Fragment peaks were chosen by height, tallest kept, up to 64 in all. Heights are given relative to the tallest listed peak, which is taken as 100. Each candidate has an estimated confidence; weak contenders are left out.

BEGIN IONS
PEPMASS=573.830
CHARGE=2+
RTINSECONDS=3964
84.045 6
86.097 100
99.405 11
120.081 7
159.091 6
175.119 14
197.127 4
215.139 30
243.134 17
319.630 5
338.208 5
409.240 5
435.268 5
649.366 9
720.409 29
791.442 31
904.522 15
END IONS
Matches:
1. ELLAAVDLFR (99%)
Modified residues: none
Theoretical neutral mass: 1145.6445 Da
Cleavages seen: 6 of 9
Source protein: UDP-N-acetylglucosamine transferase subunit ALG13 (alg13.L, A0A1L8F7F0)
Precursor neutral mass: 1145.645 Da
Stretches of unproven order: E1-L2, V6-D7, L8-F9
Labelled peaks: 84.045 E-18 immonium, 86.097 L/I immonium, 120.081 F immonium, 175.119 y1, 215.139 a2, 243.134 b2, 338.208 b3-18, 409.240 b4-18, 435.268 y3, 649.366 y5, 720.409 y6, 791.442 y7, 904.522 y8

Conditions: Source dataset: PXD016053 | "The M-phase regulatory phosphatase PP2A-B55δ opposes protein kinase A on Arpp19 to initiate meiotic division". The analysed material came from Xenopus laevis. The digesting enzyme was trypsin. Analysis was carried out on Q Exactive Plus.